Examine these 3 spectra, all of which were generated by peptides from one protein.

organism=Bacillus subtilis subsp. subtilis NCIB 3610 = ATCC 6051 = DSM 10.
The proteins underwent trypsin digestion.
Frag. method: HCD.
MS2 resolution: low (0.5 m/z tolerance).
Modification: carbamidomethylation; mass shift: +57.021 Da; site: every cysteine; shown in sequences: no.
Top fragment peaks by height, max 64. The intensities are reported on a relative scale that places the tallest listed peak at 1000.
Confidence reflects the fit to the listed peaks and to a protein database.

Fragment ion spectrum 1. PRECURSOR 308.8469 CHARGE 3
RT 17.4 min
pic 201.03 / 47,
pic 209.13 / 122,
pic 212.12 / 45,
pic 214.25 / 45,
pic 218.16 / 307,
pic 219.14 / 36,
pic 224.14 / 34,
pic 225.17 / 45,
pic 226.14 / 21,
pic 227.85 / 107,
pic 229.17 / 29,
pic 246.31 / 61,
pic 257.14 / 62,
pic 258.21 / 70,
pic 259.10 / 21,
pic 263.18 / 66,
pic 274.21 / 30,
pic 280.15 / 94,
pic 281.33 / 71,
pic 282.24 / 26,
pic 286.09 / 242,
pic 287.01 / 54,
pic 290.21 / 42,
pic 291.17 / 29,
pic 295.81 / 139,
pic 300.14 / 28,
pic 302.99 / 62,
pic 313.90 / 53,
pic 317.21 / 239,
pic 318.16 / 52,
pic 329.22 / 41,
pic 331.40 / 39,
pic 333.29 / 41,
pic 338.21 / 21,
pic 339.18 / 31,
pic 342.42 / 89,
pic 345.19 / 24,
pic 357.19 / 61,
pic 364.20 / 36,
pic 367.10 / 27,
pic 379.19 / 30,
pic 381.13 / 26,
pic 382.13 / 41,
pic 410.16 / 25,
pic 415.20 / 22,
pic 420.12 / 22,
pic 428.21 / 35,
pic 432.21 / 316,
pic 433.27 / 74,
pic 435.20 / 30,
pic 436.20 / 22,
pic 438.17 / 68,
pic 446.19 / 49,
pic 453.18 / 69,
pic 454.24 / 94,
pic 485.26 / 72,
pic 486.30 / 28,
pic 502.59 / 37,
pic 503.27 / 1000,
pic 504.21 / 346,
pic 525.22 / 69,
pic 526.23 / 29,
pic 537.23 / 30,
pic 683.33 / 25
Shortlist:
#1 QLGTAHAVK (prob. 99%)
Peaks accounted for: y3 (317.21) | y4 (454.24) | y4²⁺ (227.85) | y5 (525.22) | y7 (683.33) | y7²⁺ (342.42) | b6-H2O²⁺ (295.81) | y5 M+1 (526.23)

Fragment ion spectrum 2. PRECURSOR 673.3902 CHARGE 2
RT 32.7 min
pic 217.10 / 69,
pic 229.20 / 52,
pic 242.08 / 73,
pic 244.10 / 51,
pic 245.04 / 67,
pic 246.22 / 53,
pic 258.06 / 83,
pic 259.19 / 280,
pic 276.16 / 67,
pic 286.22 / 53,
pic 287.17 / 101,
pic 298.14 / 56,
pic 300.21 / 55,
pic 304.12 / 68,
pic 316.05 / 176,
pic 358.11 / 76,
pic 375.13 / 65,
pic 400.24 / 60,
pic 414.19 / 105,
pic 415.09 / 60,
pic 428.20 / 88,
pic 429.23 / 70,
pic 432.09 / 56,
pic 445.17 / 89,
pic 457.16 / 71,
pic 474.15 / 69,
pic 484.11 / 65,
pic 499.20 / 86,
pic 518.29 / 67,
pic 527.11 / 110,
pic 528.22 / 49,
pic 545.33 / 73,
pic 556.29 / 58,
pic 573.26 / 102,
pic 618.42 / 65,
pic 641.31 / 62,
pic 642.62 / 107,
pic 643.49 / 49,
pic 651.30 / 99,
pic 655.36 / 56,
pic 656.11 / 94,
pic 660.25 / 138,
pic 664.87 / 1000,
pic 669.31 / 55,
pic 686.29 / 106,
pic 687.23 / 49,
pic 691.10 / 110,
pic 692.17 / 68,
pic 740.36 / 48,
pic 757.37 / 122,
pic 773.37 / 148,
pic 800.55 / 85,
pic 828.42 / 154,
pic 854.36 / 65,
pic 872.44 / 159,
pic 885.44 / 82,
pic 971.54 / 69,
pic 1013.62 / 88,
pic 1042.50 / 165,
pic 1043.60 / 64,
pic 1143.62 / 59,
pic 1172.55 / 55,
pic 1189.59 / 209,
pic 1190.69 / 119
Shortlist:
#1 RFAVVLAAGQGTR (prob. 99%)
Peaks accounted for: y5 (518.29) | y7 (660.25) | y8 (773.37) | y9 (872.44) | y10 (971.54) | y11 (1042.50) | y12 (1189.59) | b2 (304.12) | b3 (375.13) | b4 (474.15) | b5 (573.26) | b6 (686.29) | b7 (757.37) | b8 (828.42) | b9 (885.44) | b10 (1013.62) | y2-H2O (258.06) | y3-NH3 (316.05) | y9-H2O (854.36) | y12-NH3 (1172.55) | b2-NH3 (287.17) | b3-NH3 (358.11) | b4-NH3 (457.16) | b5-NH3 (556.29) | b6-NH3 (669.31) | b7-NH3 (740.36) | a5 (545.33) | a12 (1143.62) | b6 M+1 (687.23) | y11 M+1 (1043.60) | y12 M+1 (1190.69)

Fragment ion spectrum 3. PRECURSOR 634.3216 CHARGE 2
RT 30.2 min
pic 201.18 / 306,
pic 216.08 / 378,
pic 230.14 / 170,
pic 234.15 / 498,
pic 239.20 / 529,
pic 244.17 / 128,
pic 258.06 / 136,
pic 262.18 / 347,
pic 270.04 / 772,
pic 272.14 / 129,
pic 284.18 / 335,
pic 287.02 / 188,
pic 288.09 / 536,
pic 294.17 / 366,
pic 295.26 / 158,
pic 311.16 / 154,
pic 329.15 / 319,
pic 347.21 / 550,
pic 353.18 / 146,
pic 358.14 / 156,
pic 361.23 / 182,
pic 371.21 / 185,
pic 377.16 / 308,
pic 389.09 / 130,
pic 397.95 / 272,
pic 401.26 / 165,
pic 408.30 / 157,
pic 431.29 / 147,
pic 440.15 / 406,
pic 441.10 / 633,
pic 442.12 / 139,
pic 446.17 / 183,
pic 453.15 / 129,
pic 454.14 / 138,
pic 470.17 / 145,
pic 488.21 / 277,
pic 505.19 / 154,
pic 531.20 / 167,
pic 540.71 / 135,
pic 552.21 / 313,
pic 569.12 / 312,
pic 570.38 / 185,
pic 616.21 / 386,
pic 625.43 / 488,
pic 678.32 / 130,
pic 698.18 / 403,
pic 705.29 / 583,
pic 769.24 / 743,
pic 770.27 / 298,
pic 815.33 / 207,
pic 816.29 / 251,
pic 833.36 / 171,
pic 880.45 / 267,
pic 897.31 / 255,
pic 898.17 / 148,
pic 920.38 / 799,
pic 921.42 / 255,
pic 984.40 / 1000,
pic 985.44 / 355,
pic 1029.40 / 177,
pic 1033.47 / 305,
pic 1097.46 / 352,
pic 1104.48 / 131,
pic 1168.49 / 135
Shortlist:
#1 VALSQAEQFM[Oxidation]K (prob. 99%)
Peaks accounted for: y2 (294.17) | y3 (441.10) | y4 (569.12) | y5 (698.18) | y6 (769.24) | y7 (897.31) | y8 (984.40) | y9 (1097.46) | y10 (1168.49) | b3 (284.18) | b4 (371.21) | b6 (570.38) | b4-H2O (353.18) | b10-NH3 (1104.48) | b6-H2O or y4-NH3 (552.21) | prec-H2O²⁺ (625.43) | y3 M+1 (442.12) | y6 M+1 (770.27) | y7 M+1 (898.17) | y8 M+1 (985.44)

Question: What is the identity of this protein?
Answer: Bifunctional protein GlmU (glmU, P14192).

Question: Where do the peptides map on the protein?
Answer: RFAVVLAAGQGTR (4-16), QLGTAHAVK (76-84), VALSQAEQFMK (231-241).

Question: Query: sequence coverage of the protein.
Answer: Residues covered: 33; residues in the protein: 456; coverage: 7%.